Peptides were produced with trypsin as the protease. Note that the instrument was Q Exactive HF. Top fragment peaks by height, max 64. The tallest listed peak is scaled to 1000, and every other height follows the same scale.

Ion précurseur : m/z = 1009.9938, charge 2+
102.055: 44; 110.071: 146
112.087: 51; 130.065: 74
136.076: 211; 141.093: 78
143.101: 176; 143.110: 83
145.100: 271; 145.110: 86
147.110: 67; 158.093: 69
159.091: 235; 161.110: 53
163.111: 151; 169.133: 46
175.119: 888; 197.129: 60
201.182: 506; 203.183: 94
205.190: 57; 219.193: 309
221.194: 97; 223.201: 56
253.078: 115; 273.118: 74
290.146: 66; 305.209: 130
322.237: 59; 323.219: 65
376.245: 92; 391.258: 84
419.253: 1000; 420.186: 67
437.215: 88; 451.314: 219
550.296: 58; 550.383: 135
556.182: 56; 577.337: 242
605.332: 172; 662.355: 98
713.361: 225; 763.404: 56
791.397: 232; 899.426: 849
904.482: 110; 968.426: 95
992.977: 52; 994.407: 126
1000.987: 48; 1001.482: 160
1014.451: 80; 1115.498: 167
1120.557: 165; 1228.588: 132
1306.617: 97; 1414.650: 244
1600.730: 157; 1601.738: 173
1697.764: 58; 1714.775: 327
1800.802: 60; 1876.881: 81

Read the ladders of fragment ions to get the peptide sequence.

In neutral form, the 2+ precursor at m/z 1009.9938 has a mass of 2017.973 Da.

y series, read from the C-terminus, beginning at water plus a proton (19.018):
y1 175.119: +156.101 = R
y2 290.146: +115.027 = D
y3 437.215: +147.069 = F
y4 550.296: +113.081 = L/I
y5 713.361: +163.065 = Y
y ion 899.426: +186.065 = a mass that would fit W, or A + D, or E + G
y ion 1014.451: +115.025 = D
y ion 1115.498: +101.047 = T
y ion 1228.588: +113.090 = L/I
y ion 1414.650: +186.062 = a mass that would fit W, or A + D, or E + G
y ion 1600.730: +186.080 = W
Delta mass, final y ion to intact peptide (MH+): 418.25 = N with the terminal +304.21

b-ion series, N-terminus onward, starting at 1.007 (a proton):
b1 419.253: +418.246 = N with the terminal +304.21
b2 605.332: +186.079 = W
b3 662.355: +57.023 = G
b4 791.397: +129.042 = E
b5 904.482: +113.085 = L/I
b7 1120.557: +216.075 = a mass that would fit D + T, or E + S
b ion 1306.617: +186.060 = a mass that would fit W, or A + D, or E + G

That gives [iTRAQ8plex]-NWGELTD[gap 186.060]YLFDR; these steps do not settle the rest. Leu and Ile weigh the same, so both are written L.

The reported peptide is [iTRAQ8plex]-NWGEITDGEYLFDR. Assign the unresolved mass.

186.060: GE, 186.064 by calculation
The peptide's calculated mass is 2017.969 Da.

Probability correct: 99%
Ion assignments: imm(E) = 102.055; imm(R-NH3) = 112.087; imm(Y) = 136.076; y(1)-NH3 = 158.093; imm(W) = 159.091; y(1) = 175.119; y(2)-NH3 = 273.118; y(2) = 290.146; a(1) = 391.258; b(1) = 419.253; y(3)-NH3 = 420.186; y(3) = 437.215; y(4) = 550.296; a(2) = 577.337; b(2) = 605.332; b(3) = 662.355; y(5) = 713.361; a(4) = 763.404; b(4) = 791.397; y(7) = 899.426; b(5) = 904.482; precursor-H2O(2+) = 1000.987; precursor-NH3(2+) = 1001.482; y(8) = 1014.451; y(9) = 1115.498; b(7) = 1120.557; y(10) = 1228.588; b(9) = 1306.617; y(12) = 1414.650; y(13) = 1600.730; y(13) iso1 = 1601.738